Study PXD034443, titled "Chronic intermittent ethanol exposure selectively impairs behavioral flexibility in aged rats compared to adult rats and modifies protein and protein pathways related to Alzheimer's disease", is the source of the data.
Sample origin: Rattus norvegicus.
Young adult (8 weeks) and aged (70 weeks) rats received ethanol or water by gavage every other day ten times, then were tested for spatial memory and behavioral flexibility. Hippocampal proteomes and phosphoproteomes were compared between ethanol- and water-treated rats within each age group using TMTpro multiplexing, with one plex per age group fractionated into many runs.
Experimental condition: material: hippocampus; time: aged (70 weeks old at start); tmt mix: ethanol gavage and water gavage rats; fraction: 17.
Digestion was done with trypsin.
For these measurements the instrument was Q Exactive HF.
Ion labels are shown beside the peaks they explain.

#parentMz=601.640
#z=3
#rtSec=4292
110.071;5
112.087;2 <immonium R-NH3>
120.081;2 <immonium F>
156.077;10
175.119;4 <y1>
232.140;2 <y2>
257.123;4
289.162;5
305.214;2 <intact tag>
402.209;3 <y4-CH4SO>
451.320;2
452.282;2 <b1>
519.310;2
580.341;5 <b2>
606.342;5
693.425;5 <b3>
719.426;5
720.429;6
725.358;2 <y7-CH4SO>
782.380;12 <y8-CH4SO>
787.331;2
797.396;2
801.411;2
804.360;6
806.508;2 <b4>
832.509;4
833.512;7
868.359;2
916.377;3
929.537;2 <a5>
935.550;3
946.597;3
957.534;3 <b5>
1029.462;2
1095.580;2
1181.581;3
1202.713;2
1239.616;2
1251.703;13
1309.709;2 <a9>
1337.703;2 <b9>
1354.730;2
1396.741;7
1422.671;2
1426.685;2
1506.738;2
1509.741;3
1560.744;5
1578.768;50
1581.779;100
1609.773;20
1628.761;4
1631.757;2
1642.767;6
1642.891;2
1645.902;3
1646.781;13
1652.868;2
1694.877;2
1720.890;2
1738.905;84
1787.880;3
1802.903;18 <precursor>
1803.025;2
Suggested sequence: [TMTpro]-FQLLEGPPESM[Oxidation]GR + a sodium ion in place of a proton (+21.982 Da) (site open)
How sure: 40%
Competing matches: anything else - 60%
Measured neutral mass: 1801.898 Da